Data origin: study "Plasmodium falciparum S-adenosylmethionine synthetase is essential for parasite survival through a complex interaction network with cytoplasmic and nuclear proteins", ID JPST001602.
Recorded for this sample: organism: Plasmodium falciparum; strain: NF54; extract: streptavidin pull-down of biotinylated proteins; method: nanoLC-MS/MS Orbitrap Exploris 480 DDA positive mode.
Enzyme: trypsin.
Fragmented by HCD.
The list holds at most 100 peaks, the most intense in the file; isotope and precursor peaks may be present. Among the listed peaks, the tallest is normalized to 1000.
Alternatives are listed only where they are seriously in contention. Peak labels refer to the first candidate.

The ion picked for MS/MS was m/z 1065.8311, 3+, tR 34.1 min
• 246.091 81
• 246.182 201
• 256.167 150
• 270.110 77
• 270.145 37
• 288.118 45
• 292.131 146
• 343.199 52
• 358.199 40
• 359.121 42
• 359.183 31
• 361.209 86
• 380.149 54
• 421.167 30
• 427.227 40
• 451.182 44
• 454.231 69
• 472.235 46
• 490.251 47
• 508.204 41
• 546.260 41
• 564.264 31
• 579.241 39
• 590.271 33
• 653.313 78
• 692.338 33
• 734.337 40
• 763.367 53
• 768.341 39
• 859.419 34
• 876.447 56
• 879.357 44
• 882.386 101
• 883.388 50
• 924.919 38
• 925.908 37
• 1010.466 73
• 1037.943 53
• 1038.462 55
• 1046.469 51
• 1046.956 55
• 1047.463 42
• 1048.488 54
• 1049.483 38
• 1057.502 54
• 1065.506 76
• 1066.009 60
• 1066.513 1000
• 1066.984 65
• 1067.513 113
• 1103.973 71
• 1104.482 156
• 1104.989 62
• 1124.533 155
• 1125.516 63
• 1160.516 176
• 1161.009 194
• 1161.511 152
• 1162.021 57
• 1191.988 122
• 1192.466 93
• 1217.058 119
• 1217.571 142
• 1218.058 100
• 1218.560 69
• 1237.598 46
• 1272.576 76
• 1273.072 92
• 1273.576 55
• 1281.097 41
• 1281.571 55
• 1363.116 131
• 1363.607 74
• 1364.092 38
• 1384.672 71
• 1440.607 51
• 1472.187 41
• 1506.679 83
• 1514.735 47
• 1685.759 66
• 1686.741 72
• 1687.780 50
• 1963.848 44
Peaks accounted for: 246.182 (y2), 361.209 (y3), 490.251 (y4), 653.313 (y5), 768.341 (y6), 882.386 (y7), 1010.466 (y8), 1124.533 (y9), 1237.598 (y10), 1384.672 (y11), 1685.759 (y14), 924.919 (y15²⁺), 1046.469 (y17²⁺), 1103.973 (y18²⁺), 1160.516 (y19²⁺), 1217.058 (y20²⁺), 1281.097 (y21²⁺), 256.167 (b3), 343.199 (b4), 472.235 (b5), 763.367 (b7), 876.447 (b8), 1037.943 (y17-NH3²⁺), 1272.576 (y21-NH3²⁺), 454.231 (b5-H2O), 859.419 (b8-NH3), 270.110 (internal-ASE-H2O), 288.118 (internal-ASE), 292.131 (internal-YQ), 359.121 (internal-DEN), 451.182 (internal-ASEY), 508.204 (internal-SEYQ), 883.388 (y7 M+1), 1104.482 (y18²⁺ M+1), 1104.989 (y18²⁺ M+2), 1161.009 (y19²⁺ M+1), 1161.511 (y19²⁺ M+2), 1162.021 (y19²⁺ M+3), 1273.072 (y21-NH3²⁺ M+1), 1273.576 (y21-NH3²⁺ M+2)
Assignment: ALASEYQILDENYGDEFINKNDYEDVK 0.99
Precursor error: +4.6 ppm
Share of listed intensity explained: 48%
Bonds covered: 20 of 26
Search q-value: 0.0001
Measured neutral mass: 3194.471 Da